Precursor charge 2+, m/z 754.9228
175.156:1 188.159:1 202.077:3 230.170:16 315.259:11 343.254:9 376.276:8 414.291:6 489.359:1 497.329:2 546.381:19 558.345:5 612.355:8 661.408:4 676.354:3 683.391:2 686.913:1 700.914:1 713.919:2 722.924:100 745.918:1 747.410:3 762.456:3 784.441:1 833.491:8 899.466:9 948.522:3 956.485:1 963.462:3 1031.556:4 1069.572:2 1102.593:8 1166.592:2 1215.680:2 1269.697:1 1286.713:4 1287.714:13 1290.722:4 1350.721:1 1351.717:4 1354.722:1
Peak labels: 376.276: y1 +K(tmt), 489.359: y2 +L, 546.381: y3 +G, 661.408: y4 +D, 762.456: y5 +T, 833.491: y6 +A, 948.522: y7 +D, 1166.592: y9 +AM(ox), 343.254: b1 +(tmt)-I, 414.291: b2 +A, 676.354: b4 +M(ox)D, 963.462: b7 +ATD, 1031.556: y8-CH4SO, 1102.593: y9-CH4SO, 497.329: b3-CH4SO, 612.355: b4-CH4SO, 683.391: b5-CH4SO, 784.441: b6-CH4SO, 899.466: b7-CH4SO, 956.485: b8-CH4SO, 1069.572: b9-CH4SO, 315.259: a1, 722.924: prec-CH4SO++, 745.918: prec-H2O++, 230.170: intact tag
Suggested sequence: (tmt)-IAM(ox)DATDGLK(tmt)
Chance of being right: 99%
Chemical formula: C59[13C]8H115N13[15N]2O21S; Theoretical neutral mass: 1507.8322 Da; Precursor error: -0.7 ppm; Explained intensity: 83%; Bonds covered: 9 of 9; Observed mass: 1507.831 Da; Specificity: one end was not made by the enzyme; Order not fixed by the main ion series: none

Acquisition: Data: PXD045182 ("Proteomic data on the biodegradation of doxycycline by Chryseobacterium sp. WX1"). The sample was taken from Chryseobacterium sp. P567. Digestion protease: trypsin. Mass spectrometer Orbitrap Exploris 480, fragmentation HCD.